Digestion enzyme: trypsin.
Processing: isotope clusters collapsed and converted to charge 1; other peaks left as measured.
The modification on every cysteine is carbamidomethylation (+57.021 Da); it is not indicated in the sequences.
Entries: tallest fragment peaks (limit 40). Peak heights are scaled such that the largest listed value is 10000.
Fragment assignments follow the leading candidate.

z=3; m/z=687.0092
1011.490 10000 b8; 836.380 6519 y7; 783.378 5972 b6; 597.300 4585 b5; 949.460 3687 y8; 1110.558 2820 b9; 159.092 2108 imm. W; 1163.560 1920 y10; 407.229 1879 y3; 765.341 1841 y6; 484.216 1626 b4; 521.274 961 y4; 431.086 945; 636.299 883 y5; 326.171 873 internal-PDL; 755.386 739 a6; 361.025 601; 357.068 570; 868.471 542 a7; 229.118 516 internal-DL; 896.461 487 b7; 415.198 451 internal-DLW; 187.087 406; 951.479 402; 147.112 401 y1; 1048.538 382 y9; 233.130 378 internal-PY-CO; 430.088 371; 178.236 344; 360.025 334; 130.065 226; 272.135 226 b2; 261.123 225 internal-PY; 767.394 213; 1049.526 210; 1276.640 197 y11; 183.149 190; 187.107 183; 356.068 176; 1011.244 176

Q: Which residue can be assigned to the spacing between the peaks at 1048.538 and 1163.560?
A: A difference of 115.022 is observed; it matches aspartate (D), residue mass 115.027.

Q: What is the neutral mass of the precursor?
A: 2058.006 Da, which is the difference m/z − 1.00728 multiplied by 3.

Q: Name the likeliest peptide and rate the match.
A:
1. RDPDLWLDVLAEDNPYK (secure, 99%)

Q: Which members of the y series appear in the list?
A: y1, y3, y4, y5, y6, y7, y8, y9, y10 and y11.

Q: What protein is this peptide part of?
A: Clathrin heavy chain (LOC113493842, A0A7E5VH70, Trichoplusia ni), residues 958 to 974.